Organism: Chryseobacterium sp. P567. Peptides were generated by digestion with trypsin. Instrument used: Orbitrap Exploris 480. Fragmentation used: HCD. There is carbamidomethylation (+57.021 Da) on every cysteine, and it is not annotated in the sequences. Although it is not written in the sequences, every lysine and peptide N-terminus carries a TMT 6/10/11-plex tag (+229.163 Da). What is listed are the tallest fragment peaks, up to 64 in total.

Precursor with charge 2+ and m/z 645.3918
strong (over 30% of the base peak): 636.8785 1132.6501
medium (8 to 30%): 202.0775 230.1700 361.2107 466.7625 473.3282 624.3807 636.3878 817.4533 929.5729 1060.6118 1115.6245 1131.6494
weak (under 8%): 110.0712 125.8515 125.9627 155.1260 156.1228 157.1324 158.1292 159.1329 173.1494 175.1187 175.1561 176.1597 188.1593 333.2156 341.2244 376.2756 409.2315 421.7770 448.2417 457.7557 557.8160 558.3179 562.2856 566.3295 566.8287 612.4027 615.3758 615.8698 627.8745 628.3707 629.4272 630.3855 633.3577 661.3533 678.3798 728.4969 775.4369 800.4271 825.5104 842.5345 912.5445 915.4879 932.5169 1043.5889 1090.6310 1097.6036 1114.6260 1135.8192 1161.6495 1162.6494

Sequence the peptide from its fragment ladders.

The 2+ precursor ion, m/z 645.3918, has neutral mass 1288.769 Da.

y ions read from the C-terminal end; the starting point is water plus a proton (19.018):
y1 376.2756: +357.2578 = K(+229.16)
y2 473.3282: +97.0526 = P
y3 629.4272: +156.0990 = R
y4 728.4969: +99.0697 = V
y5 842.5345: +114.0376 = N
y6 929.5729: +87.0384 = S
From the last y ion to the whole peptide (MH+): 360.20 = M with the terminal +229.16

For the b series, read from the N-terminus and start from a proton (1.007):
b1 361.2107: +360.2034 = M with the terminal +229.16
b2 448.2417: +87.0310 = S
b3 562.2856: +114.0439 = N
b4 661.3533: +99.0677 = V
b5 817.4533: +156.1000 = R
What remains between the final b ion and the whole peptide (MH+, less water)? 454.31 = maybe K(+229.16) + P; order not shown

The matching sequence is MSNVRPK, which has a calculated mass of 1288.769 Da.

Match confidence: very high
Ions assigned:
376.28  y1+
473.33  y2+
629.43  y3+
728.50  y4+
842.53  y5+
421.78  y5++
929.57  y6+
361.21  b1+
448.24  b2+
562.29  b3+
661.35  b4+
817.45  b5+
409.23  b5++
457.76  b6++
612.40  y3-NH3+
825.51  y5-NH3+
912.54  y6-NH3+
800.43  b5-NH3+
333.22  a1+
633.36  a4+
636.39  parent-H2O++
636.88  parent-NH3++
230.17  cleaved tag